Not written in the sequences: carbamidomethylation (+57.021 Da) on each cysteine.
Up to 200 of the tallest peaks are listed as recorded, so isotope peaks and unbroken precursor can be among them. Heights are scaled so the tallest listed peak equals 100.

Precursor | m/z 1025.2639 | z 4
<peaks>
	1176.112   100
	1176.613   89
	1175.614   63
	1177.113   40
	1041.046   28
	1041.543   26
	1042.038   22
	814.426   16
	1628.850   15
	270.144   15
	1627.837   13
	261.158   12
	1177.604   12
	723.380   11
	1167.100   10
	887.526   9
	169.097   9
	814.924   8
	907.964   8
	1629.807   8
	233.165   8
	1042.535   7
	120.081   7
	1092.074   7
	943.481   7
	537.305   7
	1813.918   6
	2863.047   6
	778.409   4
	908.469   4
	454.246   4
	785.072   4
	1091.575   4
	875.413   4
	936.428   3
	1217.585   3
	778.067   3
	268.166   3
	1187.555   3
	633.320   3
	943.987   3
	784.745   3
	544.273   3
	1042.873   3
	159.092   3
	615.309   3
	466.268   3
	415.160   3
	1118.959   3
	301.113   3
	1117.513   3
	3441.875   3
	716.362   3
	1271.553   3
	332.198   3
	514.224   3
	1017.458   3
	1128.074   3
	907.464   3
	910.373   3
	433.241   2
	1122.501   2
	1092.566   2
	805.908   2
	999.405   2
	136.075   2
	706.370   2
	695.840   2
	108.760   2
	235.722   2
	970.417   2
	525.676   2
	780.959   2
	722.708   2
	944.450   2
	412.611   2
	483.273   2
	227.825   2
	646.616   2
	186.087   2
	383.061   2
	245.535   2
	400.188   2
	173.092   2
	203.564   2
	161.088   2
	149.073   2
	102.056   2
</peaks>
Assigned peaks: 887.53: y8, 1627.84: y15, 814.43: y15++, 1813.92: y16 +W, 907.46: y16++, 1041.05: y19++ +PVA, 1091.58: y20++ +T, 1175.61: y22++ +PA, 261.16: b2 +LF, 332.20: b3 +A, 433.24: b4 +T, 633.32: b6 +EA, 936.43: b9 +TSD, 1122.50: b10 +W, 805.91: y15-NH3++, 1167.10: y22-NH3++, 1629.81: y30-H2O++, 544.27: b5-H2O, 615.31: b6-H2O, 716.36: b7-H2O, 1217.59: b11-H2O, 233.17: a2, 169.10: PA internal, 173.09: AT internal, 186.09: NA internal, 268.17: VPA internal, 270.14: PAT internal, 454.25: PVAW internal, 466.27: PATPV internal, 537.31: PATPVA internal, 102.06: imm(E), 120.08: imm(F), 159.09: imm(W), 814.92: y15++ isotope, 907.96: y16++ isotope, 908.47: y16++ 2nd isotope, 1041.54: y19++ isotope, 1042.04: y19++ 2nd isotope, 1042.54: y19++ 3rd isotope, 1092.07: y20++ isotope, 1092.57: y20++ 2nd isotope, 1176.11: y22++ isotope, 1176.61: y22++ 2nd isotope, 1177.11: y22++ 3rd isotope, 1628.85: y15 isotope
Rank 1: LFATEATSDWLNANNVPATPVAWPSQEGQNPSLSSIRK as its M+1 isotope
Match confidence: 85%
Runners-up: other 15%
PTMs: none | Theoretical neutral mass: 4096.0290 Da | Share of listed intensity explained: 82% | Bonds covered: 12 of 37 | From protein: Carbamoyl-phosphate synthase [ammonia], mitochondrial (CPS1, P31327) | Measured neutral mass: 4097.026 Da (M+1 peak) | Order not shown by the fragments: L1-F2, E5-A6, T7-D9, L11-V16, P17-A18, P20-A22, P24-N30, P31-K38

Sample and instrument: Organism(s): Homo sapiens. The protein sample was treated with trypsin for digestion. Fragmentation type: HCD.